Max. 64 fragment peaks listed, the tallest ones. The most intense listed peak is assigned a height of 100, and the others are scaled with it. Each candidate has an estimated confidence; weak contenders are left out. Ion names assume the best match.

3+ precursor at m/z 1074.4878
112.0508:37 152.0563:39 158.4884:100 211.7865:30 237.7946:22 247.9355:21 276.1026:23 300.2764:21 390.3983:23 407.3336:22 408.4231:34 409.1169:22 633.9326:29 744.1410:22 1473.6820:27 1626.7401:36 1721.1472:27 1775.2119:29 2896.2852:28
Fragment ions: y14 1626.74 | y25^2 1473.68 | b2 276.10
Best hit: M(+15.99)QEQLDAYKQSQEPDAASFDYIC(+57.02)QALR, low, 60%; alternatively none of these, low, 40%
Neutral mass: 3220.442 Da

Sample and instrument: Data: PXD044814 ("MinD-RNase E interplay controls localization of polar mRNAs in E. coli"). The biological material was derived from Escherichia coli. The sample: strain: chi1488 (minicell-producing); material: minicells (cell poles); extract: anti-GFP pull-down of MS2-GFP-bound RNA, on-bead tryptic digest. The enzyme used for digestion was trypsin. Acquisition was done on Q Exactive Plus. Note that fragments of known charge are reported as if singly charged.